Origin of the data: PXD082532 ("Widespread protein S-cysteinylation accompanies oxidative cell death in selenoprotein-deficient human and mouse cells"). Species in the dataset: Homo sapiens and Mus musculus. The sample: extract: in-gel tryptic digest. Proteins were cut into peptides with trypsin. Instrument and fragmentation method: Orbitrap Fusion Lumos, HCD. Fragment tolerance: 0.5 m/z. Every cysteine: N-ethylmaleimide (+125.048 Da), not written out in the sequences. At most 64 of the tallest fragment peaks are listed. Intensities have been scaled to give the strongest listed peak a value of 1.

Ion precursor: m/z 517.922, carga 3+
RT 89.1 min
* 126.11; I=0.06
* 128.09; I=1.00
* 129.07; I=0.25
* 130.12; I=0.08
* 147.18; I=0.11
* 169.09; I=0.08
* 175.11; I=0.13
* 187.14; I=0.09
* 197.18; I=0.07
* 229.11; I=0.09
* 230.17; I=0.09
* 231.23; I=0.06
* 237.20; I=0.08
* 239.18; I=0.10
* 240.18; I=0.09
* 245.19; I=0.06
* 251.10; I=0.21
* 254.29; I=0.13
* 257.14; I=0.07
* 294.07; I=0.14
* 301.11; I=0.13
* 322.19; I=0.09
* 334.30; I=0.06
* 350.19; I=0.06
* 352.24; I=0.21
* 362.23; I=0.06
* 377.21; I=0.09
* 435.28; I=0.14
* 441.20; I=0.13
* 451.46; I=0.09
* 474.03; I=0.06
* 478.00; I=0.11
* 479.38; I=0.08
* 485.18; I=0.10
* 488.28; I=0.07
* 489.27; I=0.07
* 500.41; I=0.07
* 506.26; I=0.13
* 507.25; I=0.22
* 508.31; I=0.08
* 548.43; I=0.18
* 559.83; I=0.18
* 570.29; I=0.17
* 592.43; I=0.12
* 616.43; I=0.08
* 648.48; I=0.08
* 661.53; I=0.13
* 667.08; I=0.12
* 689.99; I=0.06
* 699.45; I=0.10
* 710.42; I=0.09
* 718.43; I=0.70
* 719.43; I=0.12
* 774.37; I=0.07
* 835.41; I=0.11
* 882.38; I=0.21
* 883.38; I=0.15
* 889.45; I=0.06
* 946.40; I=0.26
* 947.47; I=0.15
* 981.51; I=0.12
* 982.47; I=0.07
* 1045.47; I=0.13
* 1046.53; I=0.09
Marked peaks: y1 +K 147.18, y2 +M[Oxidation] 294.07, y3 +F 441.20, y4 +E 570.29, y6 +GF 774.37, y7 +D 889.45, y8 +G 946.40, y9 +V 1045.47, y11^2 +LH 648.48, b2 +[Acetyl]-LT 257.14, b4 +LH 507.25, b4^2 254.29, b8 835.41, y12-18^2 689.99, b2-18 239.18, b3-18 352.24, a1 128.09, a2 229.11, b4 isotope 508.31, y8 isotope 947.47, y9 isotope 1046.53
Top hit: [Acetyl]-LTLHVGDGFEFM[Oxidation]K 80%
Observed mass: 1550.744 Da